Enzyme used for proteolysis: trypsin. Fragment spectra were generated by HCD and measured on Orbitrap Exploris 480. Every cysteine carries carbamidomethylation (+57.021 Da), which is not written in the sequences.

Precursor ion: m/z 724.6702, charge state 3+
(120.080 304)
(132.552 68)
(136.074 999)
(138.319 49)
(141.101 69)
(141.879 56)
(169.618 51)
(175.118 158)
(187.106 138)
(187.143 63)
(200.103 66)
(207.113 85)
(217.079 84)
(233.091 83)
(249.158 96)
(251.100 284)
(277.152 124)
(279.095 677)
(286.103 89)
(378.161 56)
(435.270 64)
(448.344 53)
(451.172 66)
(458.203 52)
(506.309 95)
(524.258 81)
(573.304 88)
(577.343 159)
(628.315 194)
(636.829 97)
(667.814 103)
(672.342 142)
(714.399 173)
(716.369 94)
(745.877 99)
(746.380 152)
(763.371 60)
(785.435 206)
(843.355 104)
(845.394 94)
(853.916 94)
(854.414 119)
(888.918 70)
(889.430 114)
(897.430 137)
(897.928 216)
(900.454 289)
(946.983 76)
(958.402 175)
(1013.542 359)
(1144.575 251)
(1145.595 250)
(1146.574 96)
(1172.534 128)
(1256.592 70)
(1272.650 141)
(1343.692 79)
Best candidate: YDVSSEFAQMLDAHAAFLR isolated at M+1
Conf.: 0.85
Lower-ranked matches: none of these (0.15)
Modifications: none
Elemental formula: C97H143N25O30S
Theoretical neutral mass: 2170.0153 Da
Share of listed intensity explained: 71%
Bonds covered: 15 of 18
Peak assignments:
(120.080 304) <imm F>
(132.552 68) <?>
(136.074 999) <imm Y>
(138.319 49) <?>
(141.101 69) <?>
(141.879 56) <?>
(169.618 51) <?>
(175.118 158) <y1>
(187.106 138) <int VS>
(187.143 63) <?>
(200.103 66) <int AQ>
(207.113 85) <?>
(217.079 84) <int SE>
(233.091 83) <?>
(249.158 96) <?>
(251.100 284) <a2>
(277.152 124) <?>
(279.095 677) <b2>
(286.103 89) <?>
(378.161 56) <b3>
(435.270 64) <y3>
(448.344 53) <?>
(451.172 66) <?>
(458.203 52) <?>
(506.309 95) <y4>
(524.258 81) <?>
(573.304 88) <?>
(577.343 159) <y5>
(628.315 194) <y11-NH3++>
(636.829 97) <y11++>
(667.814 103) <?>
(672.342 142) <y12++>
(714.399 173) <y6>
(716.369 94) <?>
(745.877 99) <y13++>
(746.380 152) <y13++ isotope>
(763.371 60) <?>
(785.435 206) <y7>
(843.355 104) <?>
(845.394 94) <y15-NH3++>
(853.916 94) <y15++>
(854.414 119) <y15++ isotope>
(888.918 70) <y16-NH3++>
(889.430 114) <?>
(897.430 137) <y16++>
(897.928 216) <y16++ isotope>
(900.454 289) <y8>
(946.983 76) <?>
(958.402 175) <?>
(1013.542 359) <y9>
(1144.575 251) <y10>
(1145.595 250) <?>
(1146.574 96) <?>
(1172.534 128) <?>
(1256.592 70) <?>
(1272.650 141) <y11>
(1343.692 79) <y12>